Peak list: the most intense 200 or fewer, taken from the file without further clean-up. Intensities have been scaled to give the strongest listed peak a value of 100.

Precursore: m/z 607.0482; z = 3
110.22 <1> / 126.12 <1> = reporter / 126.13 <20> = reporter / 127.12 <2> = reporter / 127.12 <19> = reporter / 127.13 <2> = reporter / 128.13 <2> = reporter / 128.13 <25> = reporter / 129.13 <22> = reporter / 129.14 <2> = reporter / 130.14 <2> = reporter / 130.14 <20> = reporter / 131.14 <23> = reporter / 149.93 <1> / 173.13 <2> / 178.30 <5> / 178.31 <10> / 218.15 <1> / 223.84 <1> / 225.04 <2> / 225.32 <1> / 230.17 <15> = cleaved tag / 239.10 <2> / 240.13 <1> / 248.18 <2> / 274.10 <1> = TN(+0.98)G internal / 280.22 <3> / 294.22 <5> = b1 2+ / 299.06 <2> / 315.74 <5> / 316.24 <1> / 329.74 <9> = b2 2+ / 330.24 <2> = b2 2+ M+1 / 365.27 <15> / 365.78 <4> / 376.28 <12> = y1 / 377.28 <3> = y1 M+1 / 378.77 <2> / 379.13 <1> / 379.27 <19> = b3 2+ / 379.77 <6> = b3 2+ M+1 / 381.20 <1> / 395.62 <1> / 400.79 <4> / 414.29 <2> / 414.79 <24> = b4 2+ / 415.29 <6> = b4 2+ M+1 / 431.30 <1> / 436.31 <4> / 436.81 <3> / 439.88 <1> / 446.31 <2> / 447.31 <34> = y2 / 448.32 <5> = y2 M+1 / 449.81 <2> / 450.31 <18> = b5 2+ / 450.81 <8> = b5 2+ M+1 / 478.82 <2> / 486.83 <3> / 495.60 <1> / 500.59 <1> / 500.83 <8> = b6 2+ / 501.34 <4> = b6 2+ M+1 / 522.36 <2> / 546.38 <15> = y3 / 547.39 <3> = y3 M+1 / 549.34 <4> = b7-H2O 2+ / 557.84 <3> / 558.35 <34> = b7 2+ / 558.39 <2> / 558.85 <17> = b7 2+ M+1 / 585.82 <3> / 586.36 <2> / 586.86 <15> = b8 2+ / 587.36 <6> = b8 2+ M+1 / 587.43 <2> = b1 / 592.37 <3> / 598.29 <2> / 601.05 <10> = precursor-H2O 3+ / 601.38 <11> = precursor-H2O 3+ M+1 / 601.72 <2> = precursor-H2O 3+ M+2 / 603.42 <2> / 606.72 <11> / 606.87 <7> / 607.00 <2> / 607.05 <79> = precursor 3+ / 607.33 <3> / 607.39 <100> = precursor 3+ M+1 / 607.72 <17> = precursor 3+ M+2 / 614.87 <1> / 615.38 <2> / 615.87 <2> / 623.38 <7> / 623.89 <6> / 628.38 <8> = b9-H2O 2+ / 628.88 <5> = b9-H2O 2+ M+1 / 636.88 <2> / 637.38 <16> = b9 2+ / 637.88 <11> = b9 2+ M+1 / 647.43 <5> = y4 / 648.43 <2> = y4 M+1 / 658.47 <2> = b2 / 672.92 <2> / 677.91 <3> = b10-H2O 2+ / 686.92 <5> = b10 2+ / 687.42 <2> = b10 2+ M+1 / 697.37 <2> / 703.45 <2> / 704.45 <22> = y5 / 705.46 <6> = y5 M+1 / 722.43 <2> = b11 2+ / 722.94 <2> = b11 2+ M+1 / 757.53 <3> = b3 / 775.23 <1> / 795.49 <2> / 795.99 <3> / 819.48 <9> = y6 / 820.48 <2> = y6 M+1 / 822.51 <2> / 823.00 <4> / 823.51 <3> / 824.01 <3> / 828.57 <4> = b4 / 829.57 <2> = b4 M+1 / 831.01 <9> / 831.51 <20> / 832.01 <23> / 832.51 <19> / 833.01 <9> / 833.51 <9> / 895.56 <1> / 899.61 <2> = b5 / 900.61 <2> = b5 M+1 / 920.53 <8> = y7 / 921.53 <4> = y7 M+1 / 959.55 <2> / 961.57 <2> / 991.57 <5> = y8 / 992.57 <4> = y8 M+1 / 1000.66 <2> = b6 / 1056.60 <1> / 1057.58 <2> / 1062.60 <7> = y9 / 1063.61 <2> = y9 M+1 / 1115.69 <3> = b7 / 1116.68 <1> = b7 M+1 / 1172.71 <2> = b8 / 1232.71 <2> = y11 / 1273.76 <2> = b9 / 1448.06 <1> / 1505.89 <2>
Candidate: (+229.16)-K(+229.16)AVAATN(+0.98)GTVAK(+229.16)
Match probability: 0.99
Competing matches: none found
PTMs: a TMT 6/10/11-plex tag on the N-terminus, a TMT 6/10/11-plex tag on K1, deamidation on N7 and a TMT 6/10/11-plex tag on K12; Calculated monoisotopic mass: 1818.1183 Da; Precursor error: +2.4 ppm; Share of listed intensity explained: 74%; Bonds covered: 11 of 11; Measured neutral mass: 1818.123 Da; Residues the ladder does not order: none

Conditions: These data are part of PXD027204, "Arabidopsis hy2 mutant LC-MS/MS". The biological material was derived from Arabidopsis thaliana. Recorded for this sample: strain: Col-4; material: seedlings; genotype: wild type; medium: half-strength Murashige and Skoog, 1% sucrose, agar; fraction: 5. The proteins had been digested by trypsin. How were the spectra acquired? On Orbitrap Fusion Lumos, using HCD.